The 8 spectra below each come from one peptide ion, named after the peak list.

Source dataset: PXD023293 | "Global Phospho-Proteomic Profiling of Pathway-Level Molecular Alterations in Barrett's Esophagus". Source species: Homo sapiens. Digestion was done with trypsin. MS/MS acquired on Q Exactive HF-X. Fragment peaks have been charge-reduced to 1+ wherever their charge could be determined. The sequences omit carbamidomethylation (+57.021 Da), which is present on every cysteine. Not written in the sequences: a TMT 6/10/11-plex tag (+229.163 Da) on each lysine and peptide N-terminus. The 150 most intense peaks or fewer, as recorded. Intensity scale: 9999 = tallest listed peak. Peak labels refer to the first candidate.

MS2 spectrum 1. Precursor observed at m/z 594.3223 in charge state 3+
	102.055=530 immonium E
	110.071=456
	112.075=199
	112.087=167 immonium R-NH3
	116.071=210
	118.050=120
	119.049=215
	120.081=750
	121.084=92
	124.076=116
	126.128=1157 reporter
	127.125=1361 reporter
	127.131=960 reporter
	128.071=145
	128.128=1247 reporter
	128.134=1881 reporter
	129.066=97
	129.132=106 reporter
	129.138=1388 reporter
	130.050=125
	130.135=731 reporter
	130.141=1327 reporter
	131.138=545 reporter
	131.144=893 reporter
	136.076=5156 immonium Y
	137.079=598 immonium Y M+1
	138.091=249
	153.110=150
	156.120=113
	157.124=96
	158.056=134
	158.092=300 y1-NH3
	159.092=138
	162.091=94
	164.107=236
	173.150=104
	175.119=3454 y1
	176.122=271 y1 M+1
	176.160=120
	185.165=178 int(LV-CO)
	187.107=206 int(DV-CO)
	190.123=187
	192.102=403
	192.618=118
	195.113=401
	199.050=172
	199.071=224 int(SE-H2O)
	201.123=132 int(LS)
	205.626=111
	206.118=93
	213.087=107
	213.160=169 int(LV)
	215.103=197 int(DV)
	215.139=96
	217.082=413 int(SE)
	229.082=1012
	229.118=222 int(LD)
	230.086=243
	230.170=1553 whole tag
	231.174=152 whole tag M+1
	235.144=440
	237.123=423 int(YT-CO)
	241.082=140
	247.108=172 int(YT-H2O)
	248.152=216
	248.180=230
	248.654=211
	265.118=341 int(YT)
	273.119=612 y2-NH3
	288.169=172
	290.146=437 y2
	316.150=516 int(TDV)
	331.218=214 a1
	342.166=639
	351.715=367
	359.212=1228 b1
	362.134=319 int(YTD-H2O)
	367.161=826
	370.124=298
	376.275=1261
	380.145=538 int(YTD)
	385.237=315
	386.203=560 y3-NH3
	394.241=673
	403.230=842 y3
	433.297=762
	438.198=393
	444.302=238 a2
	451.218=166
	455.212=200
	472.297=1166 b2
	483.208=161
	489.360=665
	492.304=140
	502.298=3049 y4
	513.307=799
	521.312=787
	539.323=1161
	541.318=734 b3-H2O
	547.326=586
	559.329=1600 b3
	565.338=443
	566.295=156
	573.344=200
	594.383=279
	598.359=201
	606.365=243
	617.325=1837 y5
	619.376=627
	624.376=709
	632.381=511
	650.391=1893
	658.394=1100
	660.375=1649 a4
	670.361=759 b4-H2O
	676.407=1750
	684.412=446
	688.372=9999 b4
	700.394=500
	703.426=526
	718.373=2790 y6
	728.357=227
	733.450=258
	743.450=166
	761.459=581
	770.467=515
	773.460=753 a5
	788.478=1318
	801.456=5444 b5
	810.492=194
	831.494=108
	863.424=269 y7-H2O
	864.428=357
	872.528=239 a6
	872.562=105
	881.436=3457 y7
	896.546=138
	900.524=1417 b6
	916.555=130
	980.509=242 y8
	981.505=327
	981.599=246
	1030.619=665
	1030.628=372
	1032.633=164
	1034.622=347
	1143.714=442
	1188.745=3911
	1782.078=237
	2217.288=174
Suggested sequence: ELSELVYTDVLDR [almost certain, 99%]
Matched intensity: 63% | Backbone bonds with an ion: 12 of 12 | Protein: Marginal zone B- and B1-cell-specific protein (MZB1, Q8WU39) | Protein's organism: Homo sapiens

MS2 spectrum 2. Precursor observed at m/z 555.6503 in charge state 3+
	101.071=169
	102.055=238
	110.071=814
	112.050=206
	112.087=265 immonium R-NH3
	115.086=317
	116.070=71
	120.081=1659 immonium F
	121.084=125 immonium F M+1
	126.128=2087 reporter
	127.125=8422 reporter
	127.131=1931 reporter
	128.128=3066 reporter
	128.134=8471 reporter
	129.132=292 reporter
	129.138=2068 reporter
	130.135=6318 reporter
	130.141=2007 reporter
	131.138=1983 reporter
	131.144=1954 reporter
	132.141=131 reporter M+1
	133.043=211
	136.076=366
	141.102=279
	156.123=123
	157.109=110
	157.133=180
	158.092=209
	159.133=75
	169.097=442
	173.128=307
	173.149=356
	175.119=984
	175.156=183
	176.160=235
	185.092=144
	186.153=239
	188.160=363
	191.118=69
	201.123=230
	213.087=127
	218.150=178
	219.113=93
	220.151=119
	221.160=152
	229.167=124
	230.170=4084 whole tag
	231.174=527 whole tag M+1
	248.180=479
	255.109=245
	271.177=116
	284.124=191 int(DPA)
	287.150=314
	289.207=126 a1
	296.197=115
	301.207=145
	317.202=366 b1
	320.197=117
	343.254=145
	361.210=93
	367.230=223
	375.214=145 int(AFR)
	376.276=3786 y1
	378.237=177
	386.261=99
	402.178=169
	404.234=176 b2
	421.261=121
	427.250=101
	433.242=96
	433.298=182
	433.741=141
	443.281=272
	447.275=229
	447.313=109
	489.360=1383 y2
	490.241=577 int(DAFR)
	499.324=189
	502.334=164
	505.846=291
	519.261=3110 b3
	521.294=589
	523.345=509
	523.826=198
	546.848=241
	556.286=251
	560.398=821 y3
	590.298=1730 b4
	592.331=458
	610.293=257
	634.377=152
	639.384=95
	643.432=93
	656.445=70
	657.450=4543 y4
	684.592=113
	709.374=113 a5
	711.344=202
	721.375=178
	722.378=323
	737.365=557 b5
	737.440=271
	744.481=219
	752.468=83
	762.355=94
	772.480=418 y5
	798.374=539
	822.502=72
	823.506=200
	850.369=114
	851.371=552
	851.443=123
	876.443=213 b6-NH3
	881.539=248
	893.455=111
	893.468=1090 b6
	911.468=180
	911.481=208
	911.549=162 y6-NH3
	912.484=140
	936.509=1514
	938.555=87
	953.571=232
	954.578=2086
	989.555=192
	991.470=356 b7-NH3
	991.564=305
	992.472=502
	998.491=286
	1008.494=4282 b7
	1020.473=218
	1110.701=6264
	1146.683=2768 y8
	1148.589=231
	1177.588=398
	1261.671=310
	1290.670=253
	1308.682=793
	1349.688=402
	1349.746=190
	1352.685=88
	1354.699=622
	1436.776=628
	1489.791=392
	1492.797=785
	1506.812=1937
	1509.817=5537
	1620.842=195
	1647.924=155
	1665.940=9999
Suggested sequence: SSDAFRDPAIK [almost certain, 99%]
Matched intensity: 57% | Backbone bonds with an ion: 10 of 10 | Protein: Collagen alpha-1(XII) chain (COL12A1, Q99715) | Protein's organism: Homo sapiens

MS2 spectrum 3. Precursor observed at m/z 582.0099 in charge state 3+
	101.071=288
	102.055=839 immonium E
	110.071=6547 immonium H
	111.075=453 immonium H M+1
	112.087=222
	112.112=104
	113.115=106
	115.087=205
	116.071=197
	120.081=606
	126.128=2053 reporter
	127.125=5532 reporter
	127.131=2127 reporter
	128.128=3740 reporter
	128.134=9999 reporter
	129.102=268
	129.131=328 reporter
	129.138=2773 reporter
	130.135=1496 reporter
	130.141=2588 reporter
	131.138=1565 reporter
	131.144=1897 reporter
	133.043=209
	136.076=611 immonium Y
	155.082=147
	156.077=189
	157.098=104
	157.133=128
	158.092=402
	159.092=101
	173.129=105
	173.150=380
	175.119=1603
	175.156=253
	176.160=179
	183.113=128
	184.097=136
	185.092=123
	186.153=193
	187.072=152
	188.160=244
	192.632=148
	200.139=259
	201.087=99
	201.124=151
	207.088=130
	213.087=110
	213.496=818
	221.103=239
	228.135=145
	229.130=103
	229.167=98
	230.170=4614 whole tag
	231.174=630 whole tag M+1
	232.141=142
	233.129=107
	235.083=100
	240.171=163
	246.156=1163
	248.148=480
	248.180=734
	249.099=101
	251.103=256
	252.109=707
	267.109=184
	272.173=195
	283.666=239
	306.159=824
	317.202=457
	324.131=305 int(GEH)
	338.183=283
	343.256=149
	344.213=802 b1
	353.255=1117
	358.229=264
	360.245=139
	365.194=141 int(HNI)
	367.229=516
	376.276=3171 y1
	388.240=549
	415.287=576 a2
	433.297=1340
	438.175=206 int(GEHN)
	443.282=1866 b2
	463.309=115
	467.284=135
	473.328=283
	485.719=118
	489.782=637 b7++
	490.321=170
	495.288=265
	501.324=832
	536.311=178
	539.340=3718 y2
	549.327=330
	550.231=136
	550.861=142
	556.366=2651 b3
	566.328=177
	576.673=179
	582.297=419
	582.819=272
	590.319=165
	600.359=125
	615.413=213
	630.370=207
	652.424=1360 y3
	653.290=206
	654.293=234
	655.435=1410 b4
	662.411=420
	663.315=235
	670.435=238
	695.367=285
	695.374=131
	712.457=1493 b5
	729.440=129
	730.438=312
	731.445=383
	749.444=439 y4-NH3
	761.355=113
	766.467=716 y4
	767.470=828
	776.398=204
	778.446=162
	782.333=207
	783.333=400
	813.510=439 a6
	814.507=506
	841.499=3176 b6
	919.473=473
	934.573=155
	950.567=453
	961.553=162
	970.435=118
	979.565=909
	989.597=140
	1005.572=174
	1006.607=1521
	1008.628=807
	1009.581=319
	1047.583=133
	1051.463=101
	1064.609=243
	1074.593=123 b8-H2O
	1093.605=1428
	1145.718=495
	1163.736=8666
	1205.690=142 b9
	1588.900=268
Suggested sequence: NVLVGEHNIYK [almost certain, 99%]
Matched intensity: 61% | Backbone bonds with an ion: 10 of 10 | Protein: Tyrosine-protein kinase FRK (FRK, P42685) | Protein's organism: Homo sapiens

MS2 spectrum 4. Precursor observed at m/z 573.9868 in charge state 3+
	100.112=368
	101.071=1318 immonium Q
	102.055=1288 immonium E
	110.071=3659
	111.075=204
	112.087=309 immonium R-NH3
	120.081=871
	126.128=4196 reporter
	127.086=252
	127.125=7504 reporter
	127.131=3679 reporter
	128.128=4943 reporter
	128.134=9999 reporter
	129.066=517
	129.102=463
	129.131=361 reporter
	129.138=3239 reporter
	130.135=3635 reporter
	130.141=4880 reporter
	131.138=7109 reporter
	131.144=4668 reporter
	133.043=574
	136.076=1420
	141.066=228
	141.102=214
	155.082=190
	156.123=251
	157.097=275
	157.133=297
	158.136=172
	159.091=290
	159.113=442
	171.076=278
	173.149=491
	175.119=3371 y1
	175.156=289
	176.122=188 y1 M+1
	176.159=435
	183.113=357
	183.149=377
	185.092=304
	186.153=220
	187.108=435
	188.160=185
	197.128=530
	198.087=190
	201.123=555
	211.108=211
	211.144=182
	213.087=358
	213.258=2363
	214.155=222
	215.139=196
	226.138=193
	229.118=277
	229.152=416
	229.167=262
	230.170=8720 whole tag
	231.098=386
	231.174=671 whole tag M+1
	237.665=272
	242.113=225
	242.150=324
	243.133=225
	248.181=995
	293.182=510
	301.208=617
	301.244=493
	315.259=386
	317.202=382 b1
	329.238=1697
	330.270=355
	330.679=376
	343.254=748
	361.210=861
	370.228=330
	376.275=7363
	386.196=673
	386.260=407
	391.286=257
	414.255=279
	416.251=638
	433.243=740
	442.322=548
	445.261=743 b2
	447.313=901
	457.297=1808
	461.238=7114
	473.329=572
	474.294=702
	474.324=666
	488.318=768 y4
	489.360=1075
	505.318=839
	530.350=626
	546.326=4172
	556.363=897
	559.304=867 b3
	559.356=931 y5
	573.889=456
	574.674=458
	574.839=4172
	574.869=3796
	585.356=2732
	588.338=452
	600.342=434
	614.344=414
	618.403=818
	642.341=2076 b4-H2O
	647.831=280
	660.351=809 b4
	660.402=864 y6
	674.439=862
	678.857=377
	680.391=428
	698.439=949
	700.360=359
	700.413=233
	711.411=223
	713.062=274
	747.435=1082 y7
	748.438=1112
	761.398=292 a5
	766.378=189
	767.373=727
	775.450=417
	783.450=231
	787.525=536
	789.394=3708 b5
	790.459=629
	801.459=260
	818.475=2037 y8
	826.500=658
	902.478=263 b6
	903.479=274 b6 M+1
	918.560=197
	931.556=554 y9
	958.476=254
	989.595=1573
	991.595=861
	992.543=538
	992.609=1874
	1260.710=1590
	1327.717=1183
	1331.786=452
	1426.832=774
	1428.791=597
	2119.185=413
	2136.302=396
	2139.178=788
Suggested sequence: SQNTELASTASLLR [almost certain, 99%]
Matched intensity: 48% | Backbone bonds with an ion: 11 of 13 | Protein: Transcription factor JunD (JUND, P17535) | Protein's organism: Homo sapiens

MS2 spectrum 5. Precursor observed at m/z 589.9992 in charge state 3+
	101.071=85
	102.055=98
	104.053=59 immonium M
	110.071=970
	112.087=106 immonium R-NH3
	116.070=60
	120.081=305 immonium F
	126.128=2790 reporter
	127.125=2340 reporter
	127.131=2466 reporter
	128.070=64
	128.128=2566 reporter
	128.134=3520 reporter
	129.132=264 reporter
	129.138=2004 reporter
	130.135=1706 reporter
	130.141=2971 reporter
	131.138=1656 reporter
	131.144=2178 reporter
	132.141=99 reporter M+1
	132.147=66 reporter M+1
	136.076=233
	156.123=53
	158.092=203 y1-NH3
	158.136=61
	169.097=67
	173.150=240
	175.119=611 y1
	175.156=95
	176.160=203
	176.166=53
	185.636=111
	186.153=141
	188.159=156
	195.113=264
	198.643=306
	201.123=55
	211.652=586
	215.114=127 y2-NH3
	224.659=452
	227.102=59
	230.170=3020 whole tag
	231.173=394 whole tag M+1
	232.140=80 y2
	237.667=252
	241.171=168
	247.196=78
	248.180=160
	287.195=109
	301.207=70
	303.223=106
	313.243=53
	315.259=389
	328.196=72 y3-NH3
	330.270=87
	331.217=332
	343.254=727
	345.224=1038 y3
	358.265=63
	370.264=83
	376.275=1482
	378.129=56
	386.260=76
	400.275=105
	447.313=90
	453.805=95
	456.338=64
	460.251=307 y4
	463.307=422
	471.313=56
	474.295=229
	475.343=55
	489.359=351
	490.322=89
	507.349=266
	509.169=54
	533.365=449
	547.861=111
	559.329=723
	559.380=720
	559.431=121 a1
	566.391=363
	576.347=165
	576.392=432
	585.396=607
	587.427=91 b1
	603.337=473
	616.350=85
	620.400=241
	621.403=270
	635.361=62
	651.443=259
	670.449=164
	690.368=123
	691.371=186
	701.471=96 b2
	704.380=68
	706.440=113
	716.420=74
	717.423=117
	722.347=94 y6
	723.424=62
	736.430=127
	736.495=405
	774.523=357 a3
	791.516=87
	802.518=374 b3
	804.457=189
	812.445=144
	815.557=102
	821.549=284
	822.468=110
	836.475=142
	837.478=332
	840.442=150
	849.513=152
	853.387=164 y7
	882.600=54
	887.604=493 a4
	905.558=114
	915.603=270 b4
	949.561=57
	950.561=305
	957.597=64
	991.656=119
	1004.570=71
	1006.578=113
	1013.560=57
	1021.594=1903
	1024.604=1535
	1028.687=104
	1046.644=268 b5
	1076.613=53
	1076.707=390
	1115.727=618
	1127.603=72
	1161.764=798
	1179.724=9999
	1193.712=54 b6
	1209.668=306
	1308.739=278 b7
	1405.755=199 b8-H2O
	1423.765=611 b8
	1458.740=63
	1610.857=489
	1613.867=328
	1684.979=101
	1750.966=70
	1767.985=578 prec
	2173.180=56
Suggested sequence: KNTIMFDDIGR [highly likely, 90%]
Matched intensity: 49% | Backbone bonds with an ion: 10 of 10 | Protein: Ubiquitin-like domain-containing CTD phosphatase 1 (UBLCP1, Q8WVY7) | Protein's organism: Homo sapiens

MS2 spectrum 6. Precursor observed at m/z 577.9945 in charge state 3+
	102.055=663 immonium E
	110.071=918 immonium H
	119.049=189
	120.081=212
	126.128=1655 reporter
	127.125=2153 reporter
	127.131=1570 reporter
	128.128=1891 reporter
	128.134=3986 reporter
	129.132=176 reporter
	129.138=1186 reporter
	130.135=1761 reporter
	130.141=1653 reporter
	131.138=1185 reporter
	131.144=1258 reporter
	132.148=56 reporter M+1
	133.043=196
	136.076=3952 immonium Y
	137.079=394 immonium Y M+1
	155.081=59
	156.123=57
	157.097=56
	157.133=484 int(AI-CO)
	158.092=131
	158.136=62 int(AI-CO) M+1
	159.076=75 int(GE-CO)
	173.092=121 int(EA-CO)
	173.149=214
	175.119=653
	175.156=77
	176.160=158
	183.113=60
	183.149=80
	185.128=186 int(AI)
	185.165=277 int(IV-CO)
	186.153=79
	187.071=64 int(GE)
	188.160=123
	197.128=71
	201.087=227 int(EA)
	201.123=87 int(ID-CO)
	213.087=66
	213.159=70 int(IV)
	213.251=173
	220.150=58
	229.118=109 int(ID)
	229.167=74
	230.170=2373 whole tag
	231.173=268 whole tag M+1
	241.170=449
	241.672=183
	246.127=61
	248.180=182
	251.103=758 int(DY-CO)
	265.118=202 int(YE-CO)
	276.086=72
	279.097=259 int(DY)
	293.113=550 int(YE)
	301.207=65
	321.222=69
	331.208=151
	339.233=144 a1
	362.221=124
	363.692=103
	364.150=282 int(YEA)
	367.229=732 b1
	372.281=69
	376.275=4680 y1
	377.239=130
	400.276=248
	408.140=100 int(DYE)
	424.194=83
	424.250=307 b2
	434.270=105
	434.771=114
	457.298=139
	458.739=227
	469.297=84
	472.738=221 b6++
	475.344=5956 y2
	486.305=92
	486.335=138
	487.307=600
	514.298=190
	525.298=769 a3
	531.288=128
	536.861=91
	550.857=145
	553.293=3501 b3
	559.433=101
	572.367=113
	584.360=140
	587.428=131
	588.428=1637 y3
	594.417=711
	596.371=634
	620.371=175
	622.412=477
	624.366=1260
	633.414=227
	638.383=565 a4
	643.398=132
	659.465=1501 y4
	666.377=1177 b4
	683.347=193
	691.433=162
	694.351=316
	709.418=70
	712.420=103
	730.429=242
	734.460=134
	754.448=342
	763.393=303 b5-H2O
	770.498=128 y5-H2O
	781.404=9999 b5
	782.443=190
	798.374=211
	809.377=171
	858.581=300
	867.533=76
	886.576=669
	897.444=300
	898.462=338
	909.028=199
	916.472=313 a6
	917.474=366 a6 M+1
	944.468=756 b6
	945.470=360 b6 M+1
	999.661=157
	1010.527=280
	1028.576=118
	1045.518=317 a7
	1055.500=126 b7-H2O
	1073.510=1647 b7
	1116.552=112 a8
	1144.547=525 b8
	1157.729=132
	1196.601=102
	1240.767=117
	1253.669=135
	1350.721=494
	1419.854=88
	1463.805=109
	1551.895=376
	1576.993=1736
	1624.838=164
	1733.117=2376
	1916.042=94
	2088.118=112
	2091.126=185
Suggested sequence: HGEIDYEAIVK [almost certain, 99%]
Matched intensity: 76% | Backbone bonds with an ion: 10 of 10 | Protein: 26S proteasome regulatory subunit 10B (PSMC6, P62333) | Protein's organism: Homo sapiens

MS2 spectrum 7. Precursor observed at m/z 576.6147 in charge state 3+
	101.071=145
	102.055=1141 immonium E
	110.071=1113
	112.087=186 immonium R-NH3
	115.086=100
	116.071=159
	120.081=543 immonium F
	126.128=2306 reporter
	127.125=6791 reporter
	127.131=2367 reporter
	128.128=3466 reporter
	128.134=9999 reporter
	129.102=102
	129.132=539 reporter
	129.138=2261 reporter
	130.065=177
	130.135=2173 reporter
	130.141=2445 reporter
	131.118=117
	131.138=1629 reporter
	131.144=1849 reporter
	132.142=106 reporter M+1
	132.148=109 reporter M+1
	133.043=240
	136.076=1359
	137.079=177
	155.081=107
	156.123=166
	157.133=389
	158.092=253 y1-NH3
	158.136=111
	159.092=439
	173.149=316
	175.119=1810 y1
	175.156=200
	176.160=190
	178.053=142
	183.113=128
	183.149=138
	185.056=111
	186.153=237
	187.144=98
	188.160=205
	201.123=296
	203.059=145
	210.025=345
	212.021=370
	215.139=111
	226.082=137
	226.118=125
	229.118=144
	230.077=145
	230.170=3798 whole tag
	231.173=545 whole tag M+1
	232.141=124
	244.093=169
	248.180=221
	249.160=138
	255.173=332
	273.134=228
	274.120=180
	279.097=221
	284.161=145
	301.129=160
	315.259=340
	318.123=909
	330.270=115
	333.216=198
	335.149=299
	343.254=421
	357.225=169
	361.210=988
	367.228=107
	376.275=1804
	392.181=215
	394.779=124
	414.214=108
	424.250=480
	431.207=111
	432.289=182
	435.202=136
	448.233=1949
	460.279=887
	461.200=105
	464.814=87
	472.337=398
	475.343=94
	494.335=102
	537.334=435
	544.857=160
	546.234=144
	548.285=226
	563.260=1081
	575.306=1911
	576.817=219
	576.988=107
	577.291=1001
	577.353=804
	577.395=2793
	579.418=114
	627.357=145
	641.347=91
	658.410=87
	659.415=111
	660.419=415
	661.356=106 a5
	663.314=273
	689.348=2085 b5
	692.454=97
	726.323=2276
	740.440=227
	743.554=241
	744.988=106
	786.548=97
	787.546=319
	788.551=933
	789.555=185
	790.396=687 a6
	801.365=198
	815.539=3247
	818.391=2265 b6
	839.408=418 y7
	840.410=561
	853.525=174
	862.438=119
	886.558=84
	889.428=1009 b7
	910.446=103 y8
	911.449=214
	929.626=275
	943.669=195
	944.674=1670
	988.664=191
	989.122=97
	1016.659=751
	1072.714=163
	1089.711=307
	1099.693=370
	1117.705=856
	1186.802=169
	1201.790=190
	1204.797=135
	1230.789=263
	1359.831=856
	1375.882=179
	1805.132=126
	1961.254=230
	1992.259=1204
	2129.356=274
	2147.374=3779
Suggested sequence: GM(ox)PTGEAMVAFESR [highly likely, 90%]
Matched intensity: 49% | Backbone bonds with an ion: 4 of 13 | Protein: RNA-binding protein 12 (RBM12, Q9NTZ6) | Protein's organism: Homo sapiens

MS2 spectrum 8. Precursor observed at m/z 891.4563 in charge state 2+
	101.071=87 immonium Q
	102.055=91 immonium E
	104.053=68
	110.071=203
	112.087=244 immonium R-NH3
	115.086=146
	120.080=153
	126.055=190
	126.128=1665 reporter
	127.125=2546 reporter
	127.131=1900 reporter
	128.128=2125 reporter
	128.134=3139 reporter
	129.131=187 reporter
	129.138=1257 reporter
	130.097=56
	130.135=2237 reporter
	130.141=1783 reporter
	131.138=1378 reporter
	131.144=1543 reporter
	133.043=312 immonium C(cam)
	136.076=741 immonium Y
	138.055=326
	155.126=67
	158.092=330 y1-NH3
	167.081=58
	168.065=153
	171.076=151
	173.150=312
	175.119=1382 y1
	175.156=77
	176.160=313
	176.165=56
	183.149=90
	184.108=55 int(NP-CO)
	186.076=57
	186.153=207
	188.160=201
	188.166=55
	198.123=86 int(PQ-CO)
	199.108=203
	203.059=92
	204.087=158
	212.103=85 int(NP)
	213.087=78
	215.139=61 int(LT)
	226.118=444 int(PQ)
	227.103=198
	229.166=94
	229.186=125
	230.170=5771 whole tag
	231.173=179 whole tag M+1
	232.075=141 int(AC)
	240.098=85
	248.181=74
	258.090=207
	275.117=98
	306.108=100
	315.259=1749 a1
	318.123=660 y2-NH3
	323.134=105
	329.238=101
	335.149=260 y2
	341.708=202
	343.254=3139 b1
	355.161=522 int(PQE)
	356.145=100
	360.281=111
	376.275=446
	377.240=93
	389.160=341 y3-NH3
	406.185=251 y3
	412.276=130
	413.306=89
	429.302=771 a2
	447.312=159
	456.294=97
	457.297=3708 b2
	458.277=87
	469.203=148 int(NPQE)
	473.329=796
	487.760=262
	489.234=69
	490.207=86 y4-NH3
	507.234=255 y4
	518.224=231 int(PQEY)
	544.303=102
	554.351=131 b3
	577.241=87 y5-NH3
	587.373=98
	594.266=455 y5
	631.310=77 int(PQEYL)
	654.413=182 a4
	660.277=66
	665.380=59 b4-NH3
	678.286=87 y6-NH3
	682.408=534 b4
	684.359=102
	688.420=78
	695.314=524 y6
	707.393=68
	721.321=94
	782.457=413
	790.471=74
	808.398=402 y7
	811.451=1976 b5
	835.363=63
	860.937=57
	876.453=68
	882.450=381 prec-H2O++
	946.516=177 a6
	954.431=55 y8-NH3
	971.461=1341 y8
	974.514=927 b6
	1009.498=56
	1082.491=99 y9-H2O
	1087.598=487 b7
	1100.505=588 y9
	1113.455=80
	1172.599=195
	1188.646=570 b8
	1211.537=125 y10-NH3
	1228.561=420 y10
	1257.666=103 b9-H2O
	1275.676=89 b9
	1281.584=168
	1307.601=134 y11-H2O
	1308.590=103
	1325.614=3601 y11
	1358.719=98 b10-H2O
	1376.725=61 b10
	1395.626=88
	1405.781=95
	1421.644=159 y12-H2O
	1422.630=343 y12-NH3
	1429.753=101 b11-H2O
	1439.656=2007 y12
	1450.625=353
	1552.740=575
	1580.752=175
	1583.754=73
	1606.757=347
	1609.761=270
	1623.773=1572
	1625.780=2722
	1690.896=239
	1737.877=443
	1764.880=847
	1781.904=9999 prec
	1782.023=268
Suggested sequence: LNPQEYLTSTACR [almost certain, 99%]
Matched intensity: 80% | Backbone bonds with an ion: 12 of 12